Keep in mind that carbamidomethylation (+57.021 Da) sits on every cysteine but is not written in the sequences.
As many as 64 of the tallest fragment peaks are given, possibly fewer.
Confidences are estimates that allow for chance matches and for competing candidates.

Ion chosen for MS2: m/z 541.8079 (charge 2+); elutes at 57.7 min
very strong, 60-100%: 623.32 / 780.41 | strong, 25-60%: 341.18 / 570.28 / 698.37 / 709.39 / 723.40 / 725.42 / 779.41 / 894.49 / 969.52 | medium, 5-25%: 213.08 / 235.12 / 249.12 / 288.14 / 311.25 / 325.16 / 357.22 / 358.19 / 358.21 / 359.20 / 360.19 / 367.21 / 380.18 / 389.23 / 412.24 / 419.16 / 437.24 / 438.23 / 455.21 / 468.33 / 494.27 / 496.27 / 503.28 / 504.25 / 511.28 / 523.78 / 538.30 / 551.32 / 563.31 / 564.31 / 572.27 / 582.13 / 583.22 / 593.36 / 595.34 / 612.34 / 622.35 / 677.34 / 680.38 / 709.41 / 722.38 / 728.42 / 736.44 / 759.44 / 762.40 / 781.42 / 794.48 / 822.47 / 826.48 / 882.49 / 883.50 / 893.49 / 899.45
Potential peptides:
* ISALKPDPIE, high
Chemical formula: C49H83N11O16
Error: -0.6 ppm
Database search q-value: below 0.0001
Taxon: Schizosaccharomyces pombe
Order not shown by the fragments: A3-L4, P6-D7, I9-E10
Fragment assignments: {"969.52": "y(9)", "570.28": "y(5)", "725.42": "b(7)", "698.37": "y(6)", "341.18": "y(6)-NH3++", "358.19": "y(3)", "882.49": "y(8)", "822.47": "b(8)", "794.48": "a(8)", "438.23": "internal KPDP", "455.21": "y(4)-H2O", "593.36": "b(6)-NH3"}

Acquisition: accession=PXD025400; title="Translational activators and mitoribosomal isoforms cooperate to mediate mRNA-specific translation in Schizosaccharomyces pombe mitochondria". Sample origin: Schizosaccharomyces pombe 927. The sample: material: mitochondria; extract: anti-cMyc immunoprecipitate. Protein cleavage by trypsin. Source instrument: timsTOF Pro.